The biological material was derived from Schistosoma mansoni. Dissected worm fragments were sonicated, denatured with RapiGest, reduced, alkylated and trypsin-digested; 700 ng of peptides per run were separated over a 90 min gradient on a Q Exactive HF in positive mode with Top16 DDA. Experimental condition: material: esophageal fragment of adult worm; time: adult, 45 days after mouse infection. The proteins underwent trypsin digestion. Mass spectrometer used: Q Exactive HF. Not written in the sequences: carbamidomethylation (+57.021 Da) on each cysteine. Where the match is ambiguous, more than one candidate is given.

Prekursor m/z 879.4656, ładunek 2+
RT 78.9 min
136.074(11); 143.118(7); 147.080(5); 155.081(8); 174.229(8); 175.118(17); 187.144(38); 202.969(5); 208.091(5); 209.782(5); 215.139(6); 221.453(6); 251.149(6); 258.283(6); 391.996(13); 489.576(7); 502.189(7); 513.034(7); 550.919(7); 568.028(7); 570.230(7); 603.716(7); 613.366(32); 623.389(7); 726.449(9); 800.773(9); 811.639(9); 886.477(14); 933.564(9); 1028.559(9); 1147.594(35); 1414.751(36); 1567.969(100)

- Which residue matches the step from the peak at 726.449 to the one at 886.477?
  The gap equals 160.028 and corresponds to cysteine (C) with carbamidomethylation, which has a residue mass of 160.031.

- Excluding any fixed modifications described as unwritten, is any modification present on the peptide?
  The answer is no.

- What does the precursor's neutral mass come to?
  Evaluating 2 × (m/z − 1.00728) gives 1756.917 Da.

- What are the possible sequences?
  TLEPGLNFCIPILDR
Est. probability: 0.99
Next best: none close

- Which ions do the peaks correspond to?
  155.081 PG internal, 175.118 y1, 187.144 a2, 215.139 b2, 613.366 y5, 726.449 y6, 886.477 y7, 1147.594 y9, 1414.751 y12

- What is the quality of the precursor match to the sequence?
  Against the calculated m/z of 879.4664, the error is -0.9 ppm.